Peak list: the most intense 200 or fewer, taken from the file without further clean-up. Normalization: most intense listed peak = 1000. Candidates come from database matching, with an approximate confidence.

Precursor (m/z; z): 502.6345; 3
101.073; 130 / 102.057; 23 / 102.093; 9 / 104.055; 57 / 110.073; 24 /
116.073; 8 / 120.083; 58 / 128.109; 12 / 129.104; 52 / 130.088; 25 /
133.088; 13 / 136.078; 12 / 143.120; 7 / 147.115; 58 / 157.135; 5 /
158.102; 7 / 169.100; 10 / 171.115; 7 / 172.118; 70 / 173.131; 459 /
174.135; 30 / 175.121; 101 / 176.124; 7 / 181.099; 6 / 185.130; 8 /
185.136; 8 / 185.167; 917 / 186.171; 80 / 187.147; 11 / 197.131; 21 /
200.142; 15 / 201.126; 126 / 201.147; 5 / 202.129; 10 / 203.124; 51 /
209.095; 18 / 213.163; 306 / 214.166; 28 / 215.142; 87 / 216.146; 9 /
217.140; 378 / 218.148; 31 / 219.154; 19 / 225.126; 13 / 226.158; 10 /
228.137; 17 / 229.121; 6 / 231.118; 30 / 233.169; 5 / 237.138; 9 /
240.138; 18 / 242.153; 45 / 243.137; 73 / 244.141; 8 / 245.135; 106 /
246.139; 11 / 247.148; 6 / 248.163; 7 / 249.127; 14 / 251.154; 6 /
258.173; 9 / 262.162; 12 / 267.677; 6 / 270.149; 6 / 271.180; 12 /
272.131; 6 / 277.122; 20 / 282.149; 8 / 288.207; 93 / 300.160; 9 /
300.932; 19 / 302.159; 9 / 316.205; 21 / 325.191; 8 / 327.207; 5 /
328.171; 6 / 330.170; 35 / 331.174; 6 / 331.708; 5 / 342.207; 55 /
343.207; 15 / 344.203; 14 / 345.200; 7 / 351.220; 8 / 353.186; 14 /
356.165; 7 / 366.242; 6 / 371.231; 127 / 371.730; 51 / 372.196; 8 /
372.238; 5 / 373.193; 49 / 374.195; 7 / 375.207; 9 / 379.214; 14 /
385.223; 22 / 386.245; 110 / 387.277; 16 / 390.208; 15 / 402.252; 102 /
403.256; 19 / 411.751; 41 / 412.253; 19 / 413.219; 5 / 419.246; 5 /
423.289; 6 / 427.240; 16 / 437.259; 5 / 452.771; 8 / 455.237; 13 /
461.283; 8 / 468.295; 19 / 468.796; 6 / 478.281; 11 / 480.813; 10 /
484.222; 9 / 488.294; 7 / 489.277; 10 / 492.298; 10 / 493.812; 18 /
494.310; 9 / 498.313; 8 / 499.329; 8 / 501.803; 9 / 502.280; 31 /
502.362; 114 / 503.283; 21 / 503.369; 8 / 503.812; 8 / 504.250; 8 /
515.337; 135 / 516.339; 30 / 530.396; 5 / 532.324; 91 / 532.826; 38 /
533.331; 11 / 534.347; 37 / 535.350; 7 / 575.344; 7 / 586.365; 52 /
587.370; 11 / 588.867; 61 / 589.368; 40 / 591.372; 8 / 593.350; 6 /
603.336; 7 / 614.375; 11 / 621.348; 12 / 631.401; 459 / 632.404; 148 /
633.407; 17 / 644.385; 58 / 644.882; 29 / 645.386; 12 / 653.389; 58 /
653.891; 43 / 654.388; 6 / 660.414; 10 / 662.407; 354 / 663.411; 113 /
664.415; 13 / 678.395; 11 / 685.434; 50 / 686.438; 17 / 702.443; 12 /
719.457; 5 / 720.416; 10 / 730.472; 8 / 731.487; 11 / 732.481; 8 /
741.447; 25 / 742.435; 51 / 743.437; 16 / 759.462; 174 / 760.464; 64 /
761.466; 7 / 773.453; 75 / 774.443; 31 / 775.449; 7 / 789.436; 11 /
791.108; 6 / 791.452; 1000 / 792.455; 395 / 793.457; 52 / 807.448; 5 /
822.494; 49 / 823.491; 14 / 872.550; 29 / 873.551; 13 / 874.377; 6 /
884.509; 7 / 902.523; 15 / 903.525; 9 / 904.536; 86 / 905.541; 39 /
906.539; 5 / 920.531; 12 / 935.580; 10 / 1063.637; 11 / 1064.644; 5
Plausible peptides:
1) SLEIGALHVSIPAAK - almost certain
Chemical formula: C68H116N18O20; Monoisotopic mass: 1504.8613 Da; Precursor error: +13.5 ppm; Cleavages seen: 10 of 14; Measured neutral mass: 1504.882 Da; Residues whose order the peaks leave open: S1-L2, G5-A6, P12-A14
Ion assignments: 147.115 = y1 | 386.245 = y4 | 499.329 = y5 | 586.365 = y6 | 685.434 = y7 | 822.494 = y8 | 411.751 = y8(2+) | 935.580 = y9 | 468.295 = y9(2+) | 1063.637 = y11 | 532.324 = y11(2+) | 588.867 = y12(2+) | 653.389 = y13(2+) | 201.126 = b2 | 330.170 = b3 | 920.531 = b9 | 129.104 = y1-H2O | 130.088 = y1-NH3 | 200.142 = y2-H2O | 271.180 = y3-H2O | 644.385 = y13-H2O(2+) | 902.523 = b9-H2O | 173.131 = a2 | 102.057 = imm. E | 110.073 = imm. H | 174.135 = a2 M+1 | 201.147 = y2-H2O M+1 | 202.129 = b2 M+1 | 331.174 = b3 M+1 | 412.253 = y8(2+) M+1 | 468.796 = y9(2+) M+1 | 532.826 = y11(2+) M+1 | 533.331 = y11(2+) M+2 | 587.370 = y6 M+1 | 589.368 = y12(2+) M+1 | 644.882 = y13-H2O(2+) M+1 | 645.386 = y13-H2O(2+) M+2 | 653.891 = y13(2+) M+1 | 654.388 = y13(2+) M+2 | 686.438 = y7 M+1 | 823.491 = y8 M+1 | 903.525 = b9-H2O M+1 | 1064.644 = y11 M+1

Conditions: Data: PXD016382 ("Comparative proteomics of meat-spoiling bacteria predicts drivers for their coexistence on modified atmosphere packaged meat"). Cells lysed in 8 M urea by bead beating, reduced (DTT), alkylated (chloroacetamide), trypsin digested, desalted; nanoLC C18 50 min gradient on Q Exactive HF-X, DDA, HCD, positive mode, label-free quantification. Experimental condition: material: bacterial cells; medium: meat simulation medium; time: exponential growth phase. The digestion used trypsin. Spectra were recorded on Q Exactive HF-X using HCD fragmentation.